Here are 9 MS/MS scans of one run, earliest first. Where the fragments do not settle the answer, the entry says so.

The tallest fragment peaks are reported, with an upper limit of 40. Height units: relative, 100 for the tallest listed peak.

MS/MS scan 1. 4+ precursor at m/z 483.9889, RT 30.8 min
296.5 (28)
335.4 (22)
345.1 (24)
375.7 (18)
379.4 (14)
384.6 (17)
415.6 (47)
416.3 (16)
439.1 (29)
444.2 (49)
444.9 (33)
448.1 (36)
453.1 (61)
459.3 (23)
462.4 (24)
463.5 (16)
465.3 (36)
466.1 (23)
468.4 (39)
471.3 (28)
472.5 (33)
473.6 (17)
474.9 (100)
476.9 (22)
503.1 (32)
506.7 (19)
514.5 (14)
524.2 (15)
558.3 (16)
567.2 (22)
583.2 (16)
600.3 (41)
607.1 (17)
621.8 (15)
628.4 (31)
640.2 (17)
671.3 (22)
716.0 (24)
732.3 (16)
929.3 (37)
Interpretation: [+57.0215]-ARGEEAEEVHGAHSAVAR, 0.55; alternatively ARGE[+57.0215]EAEEVHGAHSAVAR, 0.10; alternatively none of these, 0.35
These differ only in where the modification sits.
Precursor neutral mass: 1931.926 Da
Annotation under the best match:
345.1	y3
416.3	y4
453.1	y9++
465.3	b8++
471.3	b4
503.1	y5 or y10++
558.3	y11-H2O++
567.2	y11++
583.2	b10++ or b5-NH3
600.3	b5
640.2	y6
671.3	b6
716.0	b13++
732.3	y14++
929.3	b8

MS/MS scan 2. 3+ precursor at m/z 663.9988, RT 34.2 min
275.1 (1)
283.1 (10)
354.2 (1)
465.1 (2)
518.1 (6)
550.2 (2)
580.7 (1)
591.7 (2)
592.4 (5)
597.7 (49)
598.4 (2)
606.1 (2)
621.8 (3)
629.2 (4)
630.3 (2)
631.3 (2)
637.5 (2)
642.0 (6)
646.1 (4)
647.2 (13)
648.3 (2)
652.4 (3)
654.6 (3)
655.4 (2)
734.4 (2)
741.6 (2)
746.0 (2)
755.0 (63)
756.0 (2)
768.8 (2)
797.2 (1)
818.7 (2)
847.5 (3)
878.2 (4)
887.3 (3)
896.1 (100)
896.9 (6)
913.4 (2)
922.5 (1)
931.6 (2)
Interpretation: QAPGQPEAGAGREPSGPGQAK, 0.99
PTMs: none | Calculated mass: 1988.9664 Da | Share of listed intensity explained: 68% | Cleavages seen: 4 of 20 | Precursor neutral mass: 1988.975 Da | Termini: one end was not made by the enzyme
Annotation:
597.7	y19+++
642.0	y14++
755.0	y16++
847.5	y18++
896.1	y19++
913.4	b20-H2O++

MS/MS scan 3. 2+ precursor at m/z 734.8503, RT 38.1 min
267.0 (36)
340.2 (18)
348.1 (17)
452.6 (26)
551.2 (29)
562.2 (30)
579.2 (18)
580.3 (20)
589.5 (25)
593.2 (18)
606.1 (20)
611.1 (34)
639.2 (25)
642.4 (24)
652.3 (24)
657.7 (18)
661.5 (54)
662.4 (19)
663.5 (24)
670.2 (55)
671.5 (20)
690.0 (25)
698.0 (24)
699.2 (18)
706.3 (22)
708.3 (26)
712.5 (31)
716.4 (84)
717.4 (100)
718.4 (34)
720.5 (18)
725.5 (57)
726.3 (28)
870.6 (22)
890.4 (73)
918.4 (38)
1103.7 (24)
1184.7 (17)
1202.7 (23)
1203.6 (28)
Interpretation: HEVGKPEISENTE, 0.99
PTMs: none | Calculated mass: 1467.6842 Da | Share of listed intensity explained: 31% | Cleavages seen: 4 of 12 | Protein: LIM domain and actin binding 1 (LIMA1, A0A8C0PHB9) | Location: 170-182 | Precursor neutral mass: 1467.686 Da | Termini: one end was not made by the enzyme
Annotation:
267.0	b2
348.1	b3-H2O
551.2	b5
562.2	y5-NH3
579.2	y5
661.5	b12++
725.5	precursor-H2O++
890.4	b8
918.4	y8
1203.6	b11-NH3

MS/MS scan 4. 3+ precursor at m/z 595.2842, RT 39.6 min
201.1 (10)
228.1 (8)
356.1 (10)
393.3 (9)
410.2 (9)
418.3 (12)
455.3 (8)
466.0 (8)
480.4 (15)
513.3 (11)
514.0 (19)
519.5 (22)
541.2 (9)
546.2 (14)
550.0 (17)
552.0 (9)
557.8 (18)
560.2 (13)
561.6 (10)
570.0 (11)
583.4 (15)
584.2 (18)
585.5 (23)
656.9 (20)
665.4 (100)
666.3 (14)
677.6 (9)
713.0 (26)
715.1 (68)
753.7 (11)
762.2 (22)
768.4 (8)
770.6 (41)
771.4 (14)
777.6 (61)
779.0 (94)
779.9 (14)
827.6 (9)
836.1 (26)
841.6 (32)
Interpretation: LNQVC[+57.0215]ATH[+57.0215]QHFESR, 0.30; alternatively LNQVC[+57.0215]ATHQH[+57.0215]FESR, 0.30; alternatively LNQVC[+57.0215]ATHQHFE[+57.0215]SR, 0.10; alternatively none of these, 0.30
These differ only in where the modification sits.
Precursor neutral mass: 1782.831 Da
Annotation under the best match:
228.1	b2
356.1	b3
455.3	b4
550.0	y8++
557.8	y13+++
585.5	y9++
665.4	y10++
715.1	y11++
762.2	b12++
779.0	y12++
836.1	y13++

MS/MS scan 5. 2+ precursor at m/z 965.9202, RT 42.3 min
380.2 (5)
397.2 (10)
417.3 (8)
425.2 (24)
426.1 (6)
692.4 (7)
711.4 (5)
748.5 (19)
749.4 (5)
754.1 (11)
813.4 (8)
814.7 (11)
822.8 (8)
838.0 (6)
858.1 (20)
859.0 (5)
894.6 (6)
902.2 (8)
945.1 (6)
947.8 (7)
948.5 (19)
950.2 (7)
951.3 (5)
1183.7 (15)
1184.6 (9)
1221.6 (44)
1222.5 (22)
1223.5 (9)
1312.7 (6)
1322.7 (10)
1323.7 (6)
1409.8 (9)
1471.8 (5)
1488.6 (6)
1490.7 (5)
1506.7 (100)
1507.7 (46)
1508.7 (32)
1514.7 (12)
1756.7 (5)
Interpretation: SEAHPSTPSSSDESDLER, 0.99
PTMs: none | Calculated mass: 1929.8188 Da | Share of listed intensity explained: 78% | Cleavages seen: 12 of 17 | Precursor neutral mass: 1929.826 Da | Termini: one end was not made by the enzyme
Annotation:
397.2	a4
417.3	y3
425.2	b4
426.1	b4 13C
692.4	b7-H2O
748.5	y6
749.4	y6 13C
754.1	y14++
813.4	y15-H2O++
814.7	b16++
822.8	y15++
858.1	y16++
894.6	b9
1183.7	b12
1184.6	b12 13C
1221.6	y11
1222.5	y11 13C
1312.7	b13
1322.7	y12
1323.7	y12 13C
1409.8	y13
1488.6	y14-H2O
1506.7	y14
1507.7	y14 13C
1514.7	b15
1756.7	b17

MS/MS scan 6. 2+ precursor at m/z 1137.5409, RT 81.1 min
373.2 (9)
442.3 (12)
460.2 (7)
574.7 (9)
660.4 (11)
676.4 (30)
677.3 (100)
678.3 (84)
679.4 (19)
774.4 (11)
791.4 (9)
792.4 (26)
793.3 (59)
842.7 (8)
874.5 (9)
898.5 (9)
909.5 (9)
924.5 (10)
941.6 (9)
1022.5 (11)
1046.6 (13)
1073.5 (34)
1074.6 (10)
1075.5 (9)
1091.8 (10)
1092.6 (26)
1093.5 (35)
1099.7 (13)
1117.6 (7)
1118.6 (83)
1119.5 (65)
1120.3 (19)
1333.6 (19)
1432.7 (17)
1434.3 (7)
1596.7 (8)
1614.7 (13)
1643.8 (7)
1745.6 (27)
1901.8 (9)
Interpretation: AVEQTPSEVSEASEAVSEAPEK, 0.90
PTMs: none | Calculated mass: 2273.0547 Da | Share of listed intensity explained: 17% | Cleavages seen: 7 of 21 | Precursor neutral mass: 2273.067 Da | Termini: one end was not made by the enzyme
Annotation:
373.2	y3
660.4	y6
924.5	b9-NH3
941.6	b9
1046.6	y10
1117.6	y11
1333.6	y13
1432.7	y14
1596.7	b16-H2O
1614.7	b16
1745.6	y17
1901.8	b19

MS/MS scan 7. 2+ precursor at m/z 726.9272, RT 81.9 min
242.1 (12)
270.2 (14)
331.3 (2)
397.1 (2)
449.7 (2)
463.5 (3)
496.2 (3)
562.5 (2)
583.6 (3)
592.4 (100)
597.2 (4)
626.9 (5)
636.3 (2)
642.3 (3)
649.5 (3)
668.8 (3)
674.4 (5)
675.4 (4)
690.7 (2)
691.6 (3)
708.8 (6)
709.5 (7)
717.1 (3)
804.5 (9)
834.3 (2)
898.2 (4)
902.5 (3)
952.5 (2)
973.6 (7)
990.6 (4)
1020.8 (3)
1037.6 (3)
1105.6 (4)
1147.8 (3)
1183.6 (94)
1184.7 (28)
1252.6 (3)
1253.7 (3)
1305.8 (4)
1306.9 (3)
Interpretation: [+57.0215]-LVPIQDTQAVAIK, 0.80; alternatively none of these, 0.20
Precursor neutral mass: 1451.840 Da
Annotation:
242.1	a2 or y2-H2O
270.2	b2
331.3	y3
592.4	y11++
952.5	b8
973.6	y9
1105.6	b10-NH3
1183.6	y11
1184.7	y11 13C

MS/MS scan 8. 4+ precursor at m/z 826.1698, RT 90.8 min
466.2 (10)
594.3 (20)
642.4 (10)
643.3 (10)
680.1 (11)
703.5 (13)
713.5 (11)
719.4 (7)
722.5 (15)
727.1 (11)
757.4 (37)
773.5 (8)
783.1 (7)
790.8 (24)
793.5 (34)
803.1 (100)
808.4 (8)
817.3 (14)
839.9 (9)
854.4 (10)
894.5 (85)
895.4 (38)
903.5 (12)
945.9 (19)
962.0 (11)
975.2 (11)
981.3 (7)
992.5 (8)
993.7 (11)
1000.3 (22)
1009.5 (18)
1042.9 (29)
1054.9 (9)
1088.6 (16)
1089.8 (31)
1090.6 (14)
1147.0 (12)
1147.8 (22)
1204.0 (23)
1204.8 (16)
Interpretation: RQGGQADPLQKEELQSGVDAANITAQQYQR selected as M+2, 0.95
PTMs: none | Calculated mass: 3298.6290 Da | Share of listed intensity explained: 55% | Cleavages seen: 11 of 29 | Protein: Ras GTPase-activating-like protein IQGAP1 (IQGAP1, A0A8C0RAA7) | Location: 358-387 | Precursor neutral mass: 3300.650 Da (M+2 peak)
Annotation:
466.2	y3
594.3	y4
703.5	b20+++
713.5	b7
719.4	b13++
722.5	y5
793.5	y6
803.1	b23+++
839.9	b15++
894.5	y7
895.4	y7 13C
962.0	b18++ or y26-H2O+++
1054.9	b20++
1089.8	b21++
1147.0	b22++
1204.0	b23++

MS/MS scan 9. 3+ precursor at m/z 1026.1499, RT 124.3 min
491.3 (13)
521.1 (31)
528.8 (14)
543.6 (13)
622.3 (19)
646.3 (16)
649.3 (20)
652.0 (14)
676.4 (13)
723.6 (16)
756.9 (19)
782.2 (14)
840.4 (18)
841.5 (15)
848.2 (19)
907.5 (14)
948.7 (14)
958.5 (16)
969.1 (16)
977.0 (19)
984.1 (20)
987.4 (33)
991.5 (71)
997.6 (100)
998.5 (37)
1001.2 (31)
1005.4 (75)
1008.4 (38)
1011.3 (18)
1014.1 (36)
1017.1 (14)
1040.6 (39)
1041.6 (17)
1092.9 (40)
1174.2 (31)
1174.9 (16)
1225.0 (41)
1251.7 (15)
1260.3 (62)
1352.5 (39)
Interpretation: GWEALATYENQLTQDDTVPESGHALDSK selected as M+1, 0.55; alternatively none of these, 0.45
Precursor neutral mass: 3075.428 Da (M+1 peak)
Annotation:
521.1	y10++
840.4	y23+++
969.1	b17++
1040.6	y10
1041.6	y10 13C
1092.9	y20++
1174.2	y21++
1174.9	b21++
1225.0	y22++
1260.3	y23++
1352.5	y25++

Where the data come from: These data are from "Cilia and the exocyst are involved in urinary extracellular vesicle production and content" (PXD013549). The sample originates from Canis lupus familiaris. Conditions of this sample: strain: MDCK; material: extracellular vesicles from conditioned medium; medium: MEM with 5% exosome-depleted FBS; extract: ultracentrifugation pellet, tryptic digest. Cleaved with trypsin. The instrument used was LTQ Orbitrap Elite. Expect fragment mass errors of up to 0.5 m/z.